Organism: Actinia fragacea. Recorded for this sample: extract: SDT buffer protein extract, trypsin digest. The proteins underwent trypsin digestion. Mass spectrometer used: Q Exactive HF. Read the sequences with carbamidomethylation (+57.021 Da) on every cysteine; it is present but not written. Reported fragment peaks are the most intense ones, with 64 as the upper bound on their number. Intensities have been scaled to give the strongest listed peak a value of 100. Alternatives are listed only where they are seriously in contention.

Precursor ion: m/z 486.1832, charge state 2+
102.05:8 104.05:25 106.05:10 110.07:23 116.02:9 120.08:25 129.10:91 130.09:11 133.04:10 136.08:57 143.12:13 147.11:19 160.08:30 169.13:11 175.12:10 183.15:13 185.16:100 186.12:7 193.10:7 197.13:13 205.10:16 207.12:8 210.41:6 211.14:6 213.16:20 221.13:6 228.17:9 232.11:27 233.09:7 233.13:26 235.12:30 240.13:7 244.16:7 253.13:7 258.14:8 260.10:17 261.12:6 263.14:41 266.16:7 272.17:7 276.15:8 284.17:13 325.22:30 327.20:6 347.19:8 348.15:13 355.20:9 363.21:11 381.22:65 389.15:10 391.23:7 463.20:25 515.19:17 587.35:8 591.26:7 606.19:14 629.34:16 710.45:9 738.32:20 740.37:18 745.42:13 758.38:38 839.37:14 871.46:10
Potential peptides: {"CVEGCPYS": "40%"}
Observed mass: 970.352 Da
Matched peaks:
ion	m/z
immonium Y	136.08
a2	232.11
b2	260.10
b5	606.19
y3-H2O	348.15
y1	106.05
b3	389.15
a1	133.04
immonium E	102.05